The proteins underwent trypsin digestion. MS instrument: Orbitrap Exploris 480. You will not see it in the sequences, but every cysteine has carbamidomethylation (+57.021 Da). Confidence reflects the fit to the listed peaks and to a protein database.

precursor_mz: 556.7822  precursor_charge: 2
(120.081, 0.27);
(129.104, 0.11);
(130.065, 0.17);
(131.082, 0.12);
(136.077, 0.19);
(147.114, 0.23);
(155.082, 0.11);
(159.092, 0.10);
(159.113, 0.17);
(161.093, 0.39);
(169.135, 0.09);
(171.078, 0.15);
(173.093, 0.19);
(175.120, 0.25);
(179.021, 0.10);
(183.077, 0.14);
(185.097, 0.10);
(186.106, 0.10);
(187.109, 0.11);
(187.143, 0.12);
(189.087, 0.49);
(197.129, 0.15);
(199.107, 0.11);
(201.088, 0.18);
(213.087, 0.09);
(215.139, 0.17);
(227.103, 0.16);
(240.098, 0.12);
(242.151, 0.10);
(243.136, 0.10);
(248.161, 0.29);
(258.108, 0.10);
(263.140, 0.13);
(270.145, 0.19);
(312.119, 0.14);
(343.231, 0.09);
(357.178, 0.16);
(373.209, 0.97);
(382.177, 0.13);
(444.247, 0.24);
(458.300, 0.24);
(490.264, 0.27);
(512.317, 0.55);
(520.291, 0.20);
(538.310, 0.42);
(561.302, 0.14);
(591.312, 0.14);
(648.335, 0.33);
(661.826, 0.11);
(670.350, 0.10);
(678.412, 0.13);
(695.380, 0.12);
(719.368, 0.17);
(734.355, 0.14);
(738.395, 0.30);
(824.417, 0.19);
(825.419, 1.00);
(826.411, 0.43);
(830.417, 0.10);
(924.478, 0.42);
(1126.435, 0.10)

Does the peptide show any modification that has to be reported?
No.

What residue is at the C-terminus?
Lysine, i.e. K.

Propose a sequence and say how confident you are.
  TSVSFFAPEK, secure

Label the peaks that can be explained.
y1 147.11, y3 373.21, y4 444.25, y5 591.31, y6 738.40, y7 825.42, y8 924.48, b2 189.09, y1-H2O 129.10, b2-H2O 171.08, b3-H2O 270.15, b4-H2O 357.18, a2 161.09, internal SFF 382.18, F immonium 120.08